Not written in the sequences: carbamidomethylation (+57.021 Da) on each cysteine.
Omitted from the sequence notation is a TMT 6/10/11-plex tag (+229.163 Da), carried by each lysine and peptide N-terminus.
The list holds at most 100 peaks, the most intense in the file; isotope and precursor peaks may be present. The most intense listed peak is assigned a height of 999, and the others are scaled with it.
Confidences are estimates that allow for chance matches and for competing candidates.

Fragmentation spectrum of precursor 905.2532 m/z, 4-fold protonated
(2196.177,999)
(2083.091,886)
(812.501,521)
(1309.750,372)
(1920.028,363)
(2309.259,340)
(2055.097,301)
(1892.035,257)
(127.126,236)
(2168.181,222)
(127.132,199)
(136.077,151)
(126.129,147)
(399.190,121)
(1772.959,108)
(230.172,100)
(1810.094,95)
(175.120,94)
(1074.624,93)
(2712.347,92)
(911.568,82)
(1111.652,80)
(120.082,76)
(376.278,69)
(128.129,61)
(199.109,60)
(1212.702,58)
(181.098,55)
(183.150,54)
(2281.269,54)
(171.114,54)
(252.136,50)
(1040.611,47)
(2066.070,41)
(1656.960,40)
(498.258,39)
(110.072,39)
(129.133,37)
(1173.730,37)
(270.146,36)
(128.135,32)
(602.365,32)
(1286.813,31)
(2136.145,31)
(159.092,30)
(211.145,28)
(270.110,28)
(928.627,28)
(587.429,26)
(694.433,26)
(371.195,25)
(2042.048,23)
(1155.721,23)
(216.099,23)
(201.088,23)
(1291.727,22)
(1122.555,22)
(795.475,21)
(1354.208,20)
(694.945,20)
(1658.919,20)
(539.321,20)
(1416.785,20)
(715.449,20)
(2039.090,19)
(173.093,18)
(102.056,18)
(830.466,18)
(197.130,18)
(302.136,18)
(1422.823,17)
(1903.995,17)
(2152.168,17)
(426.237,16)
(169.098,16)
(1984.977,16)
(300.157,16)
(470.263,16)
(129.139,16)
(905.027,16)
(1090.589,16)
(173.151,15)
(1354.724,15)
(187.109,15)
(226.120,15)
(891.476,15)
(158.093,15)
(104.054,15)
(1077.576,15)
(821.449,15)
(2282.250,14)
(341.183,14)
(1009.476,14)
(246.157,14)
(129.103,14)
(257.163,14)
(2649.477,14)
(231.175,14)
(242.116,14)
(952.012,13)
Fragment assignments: 102.056 (imm E), 120.082 (imm F), 126.129 (reporter), 127.126 (reporter), 127.132 (reporter), 128.129 (reporter), 128.135 (reporter), 129.133 (reporter), 129.139 (reporter), 136.077 (imm Y), 158.093 (y1-NH3), 171.114 (int(PT-CO)), 173.093 (int(TA)), 175.120 (y1), 181.098 (int(PT-H2O)), 183.150 (int(IP-CO)), 197.130 (int(VP)), 199.109 (int(PT)), 201.088 (int(AE)), 211.145 (int(IP)), 216.099 (int(TN)), 230.172 (cleaved tag), 231.175 (cleaved tag iso1), 252.136 (int(PTA-H2O)), 257.163 (y2-NH3), 270.146 (int(PTA)), 300.157 (int(AEV)), 302.136 (int(TAE)), 399.190 (int(PTAE)), 426.237 (int(PLTN)), 498.258 (int(PTAEV)), 539.321 (int(PLTNI)), 587.429 (b1), 602.365 (y5), 715.449 (y6), 795.475 (y7-NH3), 812.501 (y7), 821.449 (b11-NH3++), 911.568 (y8), 952.012 (b13-NH3++), 1040.611 (y9), 1074.624 (b6), 1111.652 (y10), 1212.702 (y11), 1309.750 (y12), 1416.785 (b9), 1422.823 (y13), 1658.919 (b11), 1772.959 (b12), 1892.035 (a13), 1920.028 (b13), 2055.097 (a14), 2066.070 (b14-NH3), 2083.091 (b14), 2168.181 (a15), 2196.177 (b15), 2281.269 (a16), 2309.259 (b16)
Peptide call: KVGSEDGERIENFYLIPTAEVPLTNIVR
Match confidence: confident
PTMs: only the fixed ones | Precursor error: -0.9 ppm | From protein: Serine--tRNA ligase (serS, Q0KDK9) | Neutral mass: 3616.984 Da

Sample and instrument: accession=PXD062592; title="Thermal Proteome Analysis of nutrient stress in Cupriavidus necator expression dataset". Organism: Cupriavidus necator H16. The enzyme used for digestion was trypsin. Mass spectrometer: Q Exactive. The software merged each recognised isotope cluster into one peak at charge 1.